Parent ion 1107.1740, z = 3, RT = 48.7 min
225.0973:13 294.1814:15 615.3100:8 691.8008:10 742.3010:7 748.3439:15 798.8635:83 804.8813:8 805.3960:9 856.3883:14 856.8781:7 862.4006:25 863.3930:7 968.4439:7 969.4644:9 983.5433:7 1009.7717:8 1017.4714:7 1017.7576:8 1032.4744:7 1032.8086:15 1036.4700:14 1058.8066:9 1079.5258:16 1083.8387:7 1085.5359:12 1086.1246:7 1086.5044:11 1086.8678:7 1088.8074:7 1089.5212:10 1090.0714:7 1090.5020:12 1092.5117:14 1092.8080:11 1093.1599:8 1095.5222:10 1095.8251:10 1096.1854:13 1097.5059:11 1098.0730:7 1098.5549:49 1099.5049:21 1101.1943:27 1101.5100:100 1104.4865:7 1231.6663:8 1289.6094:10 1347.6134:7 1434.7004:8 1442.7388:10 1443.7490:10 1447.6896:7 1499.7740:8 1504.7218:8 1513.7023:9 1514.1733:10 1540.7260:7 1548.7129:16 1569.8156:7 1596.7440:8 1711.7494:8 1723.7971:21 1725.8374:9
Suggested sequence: SHSDSLDHDIFQLIDPDENKENEAFEFK
Conf.: 90%
Lower-ranked matches: none close
Modified residues: none; Precursor error: +1.5 ppm; Bonds covered: 8 of 27; Neutral mass: 3318.500 Da
Interpreted peaks: 225.0973 b2, 294.1814 y2, 691.8008 b12(2+), 742.3010 b7, 748.3439 b13(2+), 798.8635 y13(2+), 804.8813 b14(2+), 856.3883 y14(2+), 862.4006 b15(2+), 968.4439 b17(2+), 969.4644 y16(2+), 1032.4744 y26(3+), 1032.8086 y26(3+) iso1, 1101.5100 precursor-NH3(3+), 1289.6094 y21(2+), 1596.7440 y13, 1711.7494 y14, 1723.7971 b15

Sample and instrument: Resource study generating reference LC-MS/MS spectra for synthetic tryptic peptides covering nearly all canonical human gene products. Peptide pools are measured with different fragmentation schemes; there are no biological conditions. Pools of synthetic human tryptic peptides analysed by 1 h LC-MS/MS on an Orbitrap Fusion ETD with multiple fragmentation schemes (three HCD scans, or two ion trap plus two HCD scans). Conditions of this sample: run type: standard. Precursor fragmentation: HCD. Source: synthetic peptides.